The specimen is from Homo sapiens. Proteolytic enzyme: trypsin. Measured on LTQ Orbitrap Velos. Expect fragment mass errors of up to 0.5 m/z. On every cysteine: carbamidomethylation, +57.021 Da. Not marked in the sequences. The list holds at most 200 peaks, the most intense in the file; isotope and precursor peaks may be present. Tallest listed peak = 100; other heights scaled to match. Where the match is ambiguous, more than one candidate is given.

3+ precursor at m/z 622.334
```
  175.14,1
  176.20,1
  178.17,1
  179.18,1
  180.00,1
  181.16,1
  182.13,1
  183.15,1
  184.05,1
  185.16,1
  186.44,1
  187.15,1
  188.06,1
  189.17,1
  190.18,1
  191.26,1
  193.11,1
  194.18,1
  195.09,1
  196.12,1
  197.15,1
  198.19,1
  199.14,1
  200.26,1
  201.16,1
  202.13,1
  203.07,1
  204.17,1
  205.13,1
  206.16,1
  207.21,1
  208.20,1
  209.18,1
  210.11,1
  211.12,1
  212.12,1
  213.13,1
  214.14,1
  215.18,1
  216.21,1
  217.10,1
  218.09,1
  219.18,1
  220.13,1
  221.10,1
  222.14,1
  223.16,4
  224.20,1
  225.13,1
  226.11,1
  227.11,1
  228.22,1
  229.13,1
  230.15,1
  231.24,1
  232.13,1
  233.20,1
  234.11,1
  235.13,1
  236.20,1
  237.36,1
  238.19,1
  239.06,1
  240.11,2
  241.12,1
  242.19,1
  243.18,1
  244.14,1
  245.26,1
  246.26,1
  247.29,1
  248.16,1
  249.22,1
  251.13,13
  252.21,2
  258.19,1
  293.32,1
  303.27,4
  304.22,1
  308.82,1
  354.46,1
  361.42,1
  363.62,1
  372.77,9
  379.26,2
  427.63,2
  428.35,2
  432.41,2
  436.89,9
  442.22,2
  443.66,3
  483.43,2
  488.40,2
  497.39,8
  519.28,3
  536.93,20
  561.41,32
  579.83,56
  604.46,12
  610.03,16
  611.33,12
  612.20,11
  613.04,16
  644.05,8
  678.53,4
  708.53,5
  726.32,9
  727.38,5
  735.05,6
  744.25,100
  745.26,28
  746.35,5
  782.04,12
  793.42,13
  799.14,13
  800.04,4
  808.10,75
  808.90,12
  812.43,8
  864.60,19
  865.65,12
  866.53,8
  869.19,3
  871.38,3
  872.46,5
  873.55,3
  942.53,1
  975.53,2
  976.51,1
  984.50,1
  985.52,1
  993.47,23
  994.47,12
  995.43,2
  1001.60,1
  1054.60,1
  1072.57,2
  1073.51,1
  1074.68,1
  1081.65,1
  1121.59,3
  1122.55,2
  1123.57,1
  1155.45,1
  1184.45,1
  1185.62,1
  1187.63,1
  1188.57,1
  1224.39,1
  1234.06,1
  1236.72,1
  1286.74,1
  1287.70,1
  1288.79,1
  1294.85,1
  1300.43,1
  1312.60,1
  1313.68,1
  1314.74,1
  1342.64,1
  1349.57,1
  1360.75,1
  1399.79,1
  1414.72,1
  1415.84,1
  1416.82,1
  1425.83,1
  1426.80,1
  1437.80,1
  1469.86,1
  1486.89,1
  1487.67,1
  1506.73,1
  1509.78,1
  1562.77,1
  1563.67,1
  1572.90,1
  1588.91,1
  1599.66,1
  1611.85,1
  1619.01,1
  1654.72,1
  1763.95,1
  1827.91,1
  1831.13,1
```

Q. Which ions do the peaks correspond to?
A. y_2 (303.27); y_4 (519.28); y_7^2+ (372.77); y_8 (872.46); y_8^2+ (436.89); y_10^2+ (536.93); y_12^2+ (644.05); y_13^2+ (708.53); y_15^2+ (808.10); y_16^2+ (864.60); b_2 (251.13); b_6 (678.53); b_7 (793.42); b_9 (993.47); b_9^2+ (497.39); b_10 (1121.59); b_10^2+ (561.41); b_11^2+ (610.03); b_14^3+ (483.43); b_15^2+ (782.04); y_7-H2O (726.32); y_14-H2O^2+ (735.05); y_15-H2O^2+ (799.14); b_9-H2O^2+ (488.40); a_2 (223.16); y_7 or y_14^2+ (744.25); y_8 M+1 (873.55); b_9 M+1 (994.47); b_10 M+1 (1122.55)

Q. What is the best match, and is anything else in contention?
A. HLKAEVDAEKPGATDRK - 99%